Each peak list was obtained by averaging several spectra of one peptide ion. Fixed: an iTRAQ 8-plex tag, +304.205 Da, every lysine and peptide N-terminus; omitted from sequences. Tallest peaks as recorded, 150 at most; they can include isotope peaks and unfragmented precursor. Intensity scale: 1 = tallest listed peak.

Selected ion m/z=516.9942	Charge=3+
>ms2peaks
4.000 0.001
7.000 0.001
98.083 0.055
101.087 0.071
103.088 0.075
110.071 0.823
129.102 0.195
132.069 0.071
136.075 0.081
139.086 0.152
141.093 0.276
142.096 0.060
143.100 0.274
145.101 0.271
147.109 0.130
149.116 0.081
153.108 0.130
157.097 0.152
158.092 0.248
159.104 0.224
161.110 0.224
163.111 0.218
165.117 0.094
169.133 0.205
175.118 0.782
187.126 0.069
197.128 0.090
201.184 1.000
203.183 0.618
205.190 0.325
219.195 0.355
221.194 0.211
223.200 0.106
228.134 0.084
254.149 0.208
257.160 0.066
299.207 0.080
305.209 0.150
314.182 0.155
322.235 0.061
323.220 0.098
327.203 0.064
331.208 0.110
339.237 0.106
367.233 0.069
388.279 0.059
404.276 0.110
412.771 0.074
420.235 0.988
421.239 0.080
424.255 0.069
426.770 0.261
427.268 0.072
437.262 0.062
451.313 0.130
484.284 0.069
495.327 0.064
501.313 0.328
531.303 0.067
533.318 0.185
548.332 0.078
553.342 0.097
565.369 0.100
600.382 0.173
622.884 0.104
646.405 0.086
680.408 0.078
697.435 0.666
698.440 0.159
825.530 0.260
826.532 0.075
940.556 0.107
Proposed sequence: DKPVGLGVR, probability 99%
Modified residues: only the fixed ones | Calculated mass: 1547.9609 Da | Share of listed intensity explained: 38% | Bond coverage: 7 of 8 | Protein: Peroxiredoxin-2E, chloroplastic (PRXIIE, Q949U7) | Residues: 190-198 | Species: Arabidopsis thaliana | Order not fixed by the main ion series: G7-V8
Matched peaks: y1-NH3 158.092 | y1 175.118 | internal GLG 228.134 | internal PVG 254.149 | y2-NH3 257.160 | cleaved tag 305.209 | y3-NH3 314.182 | internal VGLG 327.203 | y3 331.208 | internal PVGL 367.233 | b1 420.235 | b1 isotope 421.239 | internal PVGLG 424.255 | b2^2+ 426.770 | b2^2+ isotope 427.268 | y5-NH3 484.284 | y5 501.313 | b5^2+ 553.342 | y8^2+ 565.369 | y6 600.382 | y7-NH3 680.408 | y7 697.435 | y7 isotope 698.440

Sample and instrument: Source organism: Arabidopsis thaliana. MS2 fragmentation method: HCD.